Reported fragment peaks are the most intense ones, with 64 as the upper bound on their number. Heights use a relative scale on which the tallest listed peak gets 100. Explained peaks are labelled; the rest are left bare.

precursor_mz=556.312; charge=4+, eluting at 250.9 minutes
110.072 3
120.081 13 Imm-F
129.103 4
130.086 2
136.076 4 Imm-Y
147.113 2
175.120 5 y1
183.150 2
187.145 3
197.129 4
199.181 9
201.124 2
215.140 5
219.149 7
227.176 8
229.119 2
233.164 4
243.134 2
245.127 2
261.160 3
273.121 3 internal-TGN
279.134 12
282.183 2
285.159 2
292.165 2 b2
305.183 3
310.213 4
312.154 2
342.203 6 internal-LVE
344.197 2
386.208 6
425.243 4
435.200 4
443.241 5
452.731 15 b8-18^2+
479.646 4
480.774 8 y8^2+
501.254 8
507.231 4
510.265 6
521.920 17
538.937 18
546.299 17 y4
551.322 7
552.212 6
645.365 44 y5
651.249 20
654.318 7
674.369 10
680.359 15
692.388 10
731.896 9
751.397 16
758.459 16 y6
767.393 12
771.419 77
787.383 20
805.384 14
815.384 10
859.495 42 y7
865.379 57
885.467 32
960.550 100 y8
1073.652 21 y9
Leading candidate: YKFDPLTGNLLTTLVENKR (strong, 90%)
Elemental formula: C101H164N26O30; Matched intensity: 38%; Bond coverage: 8 of 18; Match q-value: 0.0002

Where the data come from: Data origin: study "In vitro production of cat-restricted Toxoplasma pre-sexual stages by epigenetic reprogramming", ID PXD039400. The study covers Homo sapiens and Toxoplasma gondii RH. Recorded for this sample: strain: RH AP2XII-1 mAID / AP2XI-2 mAID; material: infected human foreskin fibroblast cells; genotype: AP2XII-1 and AP2XI-2 conditional double knockdown (auxin-inducible degron); treatment: indole-3-acetic acid (AP2 depletion); time: 48 h; medium: DMEM with 10% fetal bovine serum. Proteolytic enzyme: trypsin. The data come from Q Exactive HF.